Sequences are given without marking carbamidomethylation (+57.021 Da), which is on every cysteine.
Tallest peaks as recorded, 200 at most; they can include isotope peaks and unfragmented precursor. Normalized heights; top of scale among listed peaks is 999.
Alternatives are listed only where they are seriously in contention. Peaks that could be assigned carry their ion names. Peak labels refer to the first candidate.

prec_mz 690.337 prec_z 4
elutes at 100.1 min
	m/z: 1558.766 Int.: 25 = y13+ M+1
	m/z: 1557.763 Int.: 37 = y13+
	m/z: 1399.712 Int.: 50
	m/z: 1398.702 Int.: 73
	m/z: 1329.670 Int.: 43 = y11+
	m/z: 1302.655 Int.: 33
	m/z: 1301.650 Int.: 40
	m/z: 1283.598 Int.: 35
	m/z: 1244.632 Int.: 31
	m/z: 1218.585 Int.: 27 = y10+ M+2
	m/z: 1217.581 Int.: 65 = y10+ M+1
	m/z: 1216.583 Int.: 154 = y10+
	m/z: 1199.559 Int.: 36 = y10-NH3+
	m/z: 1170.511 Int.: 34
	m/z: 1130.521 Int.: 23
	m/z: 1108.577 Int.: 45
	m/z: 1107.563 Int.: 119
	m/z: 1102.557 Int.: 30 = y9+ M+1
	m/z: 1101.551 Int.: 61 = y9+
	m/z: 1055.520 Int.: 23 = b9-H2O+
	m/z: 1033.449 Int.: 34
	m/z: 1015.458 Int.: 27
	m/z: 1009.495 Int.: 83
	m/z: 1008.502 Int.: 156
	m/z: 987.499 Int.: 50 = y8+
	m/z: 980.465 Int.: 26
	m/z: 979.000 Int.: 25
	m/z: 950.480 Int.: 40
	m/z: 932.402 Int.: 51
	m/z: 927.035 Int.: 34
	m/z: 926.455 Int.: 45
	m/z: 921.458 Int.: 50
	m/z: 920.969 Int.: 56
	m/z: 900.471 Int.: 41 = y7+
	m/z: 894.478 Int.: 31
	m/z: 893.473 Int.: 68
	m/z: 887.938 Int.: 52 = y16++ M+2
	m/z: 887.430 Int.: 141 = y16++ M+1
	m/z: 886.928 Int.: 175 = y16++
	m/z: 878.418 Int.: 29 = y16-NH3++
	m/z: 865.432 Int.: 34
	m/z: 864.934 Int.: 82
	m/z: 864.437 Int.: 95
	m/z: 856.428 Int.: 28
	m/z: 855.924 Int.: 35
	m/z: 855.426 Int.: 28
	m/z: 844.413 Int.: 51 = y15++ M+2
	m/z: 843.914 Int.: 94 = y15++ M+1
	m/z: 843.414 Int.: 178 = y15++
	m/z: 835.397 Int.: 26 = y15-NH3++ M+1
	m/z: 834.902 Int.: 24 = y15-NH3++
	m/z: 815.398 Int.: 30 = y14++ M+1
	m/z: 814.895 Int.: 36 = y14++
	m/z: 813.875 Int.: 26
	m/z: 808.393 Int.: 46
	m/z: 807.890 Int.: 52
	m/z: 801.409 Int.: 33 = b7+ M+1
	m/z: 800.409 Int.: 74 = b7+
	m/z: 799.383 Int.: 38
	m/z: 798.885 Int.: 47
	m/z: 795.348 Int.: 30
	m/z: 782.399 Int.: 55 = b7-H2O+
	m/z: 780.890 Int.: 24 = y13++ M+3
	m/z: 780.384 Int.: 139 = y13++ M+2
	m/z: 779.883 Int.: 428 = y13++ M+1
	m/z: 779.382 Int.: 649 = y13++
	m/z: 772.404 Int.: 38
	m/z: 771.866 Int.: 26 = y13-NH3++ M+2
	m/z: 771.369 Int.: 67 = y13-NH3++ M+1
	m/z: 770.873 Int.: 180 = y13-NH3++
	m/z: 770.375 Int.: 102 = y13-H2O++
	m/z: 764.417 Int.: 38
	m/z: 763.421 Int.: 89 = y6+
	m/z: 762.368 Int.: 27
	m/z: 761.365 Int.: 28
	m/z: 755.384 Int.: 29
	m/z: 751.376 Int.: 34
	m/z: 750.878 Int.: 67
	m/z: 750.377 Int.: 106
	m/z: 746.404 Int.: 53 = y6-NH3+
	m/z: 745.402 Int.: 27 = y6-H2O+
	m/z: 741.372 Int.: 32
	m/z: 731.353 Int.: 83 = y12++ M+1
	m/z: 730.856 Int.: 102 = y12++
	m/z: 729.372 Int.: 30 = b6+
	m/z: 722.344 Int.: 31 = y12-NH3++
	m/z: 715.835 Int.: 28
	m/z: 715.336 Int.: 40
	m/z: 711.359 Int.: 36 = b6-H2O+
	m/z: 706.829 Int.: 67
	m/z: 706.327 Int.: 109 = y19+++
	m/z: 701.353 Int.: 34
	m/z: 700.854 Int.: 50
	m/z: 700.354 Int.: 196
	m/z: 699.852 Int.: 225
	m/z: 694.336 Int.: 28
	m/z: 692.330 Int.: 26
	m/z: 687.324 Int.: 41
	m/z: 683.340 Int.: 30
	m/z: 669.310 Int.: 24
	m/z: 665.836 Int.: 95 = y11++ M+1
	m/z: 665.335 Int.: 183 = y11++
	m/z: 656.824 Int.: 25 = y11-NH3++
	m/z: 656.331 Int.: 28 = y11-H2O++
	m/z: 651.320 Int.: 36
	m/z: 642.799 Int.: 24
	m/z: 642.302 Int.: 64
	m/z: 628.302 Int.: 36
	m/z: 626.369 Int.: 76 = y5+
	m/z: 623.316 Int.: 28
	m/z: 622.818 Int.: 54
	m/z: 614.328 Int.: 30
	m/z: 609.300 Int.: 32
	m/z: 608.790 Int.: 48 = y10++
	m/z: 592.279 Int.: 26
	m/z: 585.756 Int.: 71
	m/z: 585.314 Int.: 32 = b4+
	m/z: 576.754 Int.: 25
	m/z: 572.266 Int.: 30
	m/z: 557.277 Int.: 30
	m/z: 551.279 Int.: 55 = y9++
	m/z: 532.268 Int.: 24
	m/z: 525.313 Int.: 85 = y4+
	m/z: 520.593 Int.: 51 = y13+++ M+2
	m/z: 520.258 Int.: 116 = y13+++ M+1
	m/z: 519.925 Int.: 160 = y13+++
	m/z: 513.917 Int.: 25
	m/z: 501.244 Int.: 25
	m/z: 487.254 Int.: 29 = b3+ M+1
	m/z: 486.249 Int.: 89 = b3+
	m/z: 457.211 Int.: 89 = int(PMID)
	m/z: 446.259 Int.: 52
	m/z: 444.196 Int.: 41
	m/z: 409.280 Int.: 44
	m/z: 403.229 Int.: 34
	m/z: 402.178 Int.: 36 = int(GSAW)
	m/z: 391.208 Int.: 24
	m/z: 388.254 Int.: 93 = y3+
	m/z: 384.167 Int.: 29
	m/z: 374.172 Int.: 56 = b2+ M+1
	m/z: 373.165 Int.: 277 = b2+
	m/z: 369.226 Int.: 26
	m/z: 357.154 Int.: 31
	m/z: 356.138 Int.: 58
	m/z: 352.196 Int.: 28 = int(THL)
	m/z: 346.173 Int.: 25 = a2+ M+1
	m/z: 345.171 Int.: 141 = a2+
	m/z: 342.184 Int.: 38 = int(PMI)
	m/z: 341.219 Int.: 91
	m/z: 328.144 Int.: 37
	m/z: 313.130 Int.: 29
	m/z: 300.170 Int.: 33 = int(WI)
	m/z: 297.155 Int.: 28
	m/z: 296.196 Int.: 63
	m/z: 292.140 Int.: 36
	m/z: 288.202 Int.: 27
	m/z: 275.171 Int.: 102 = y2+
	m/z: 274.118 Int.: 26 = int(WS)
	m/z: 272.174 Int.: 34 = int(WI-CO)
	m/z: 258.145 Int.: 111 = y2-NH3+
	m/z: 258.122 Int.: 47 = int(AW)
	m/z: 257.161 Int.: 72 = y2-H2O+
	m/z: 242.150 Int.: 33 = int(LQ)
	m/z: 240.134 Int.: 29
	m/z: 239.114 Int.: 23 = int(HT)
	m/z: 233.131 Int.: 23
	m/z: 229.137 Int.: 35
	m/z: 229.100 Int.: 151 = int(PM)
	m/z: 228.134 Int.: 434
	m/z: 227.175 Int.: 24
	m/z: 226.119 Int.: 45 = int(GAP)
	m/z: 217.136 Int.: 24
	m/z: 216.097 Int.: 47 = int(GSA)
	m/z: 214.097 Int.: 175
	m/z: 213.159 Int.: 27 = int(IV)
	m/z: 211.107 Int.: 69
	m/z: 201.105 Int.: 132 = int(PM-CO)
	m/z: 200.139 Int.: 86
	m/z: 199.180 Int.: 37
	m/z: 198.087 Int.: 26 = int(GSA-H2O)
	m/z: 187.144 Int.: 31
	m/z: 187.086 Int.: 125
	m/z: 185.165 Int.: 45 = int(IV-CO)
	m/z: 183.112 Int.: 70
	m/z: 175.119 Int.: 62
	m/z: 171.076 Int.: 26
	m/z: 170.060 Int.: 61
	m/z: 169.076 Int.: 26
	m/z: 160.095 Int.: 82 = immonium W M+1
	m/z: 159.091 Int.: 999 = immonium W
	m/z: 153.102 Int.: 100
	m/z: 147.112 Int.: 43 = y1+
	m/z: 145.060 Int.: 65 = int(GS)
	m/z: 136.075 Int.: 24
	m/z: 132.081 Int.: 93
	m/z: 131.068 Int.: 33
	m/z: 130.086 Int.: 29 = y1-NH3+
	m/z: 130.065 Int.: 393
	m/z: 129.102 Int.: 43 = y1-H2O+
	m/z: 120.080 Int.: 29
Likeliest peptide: WWIVGSAWSGAPMIDNSHHTHLQK - confident, 99%
Mods: none; Calculated mass: 2757.3234 Da; Explained intensity: 56%; Protein match: Nucleolar MIF4G domain-containing protein 1 (NOM1, Q5C9Z4); Protein positions: 609-632; Precursor neutral mass: 2757.319 Da; Order not fixed by the main ion series: none

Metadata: Taxon: Homo sapiens. Recorded for this sample: strain: HEK 293 Jump In T-REx; material: cells; genotype: overexpression of strep-HA-tagged SLC15A3; treatment: doxycycline induction; dose: 1 µg/mL doxycycline; time: 24 h induction; medium: high-glucose DMEM with 10% FBS; extract: StrepTactin affinity purification. Protease: trypsin. Spectra were recorded on Q Exactive using HCD fragmentation.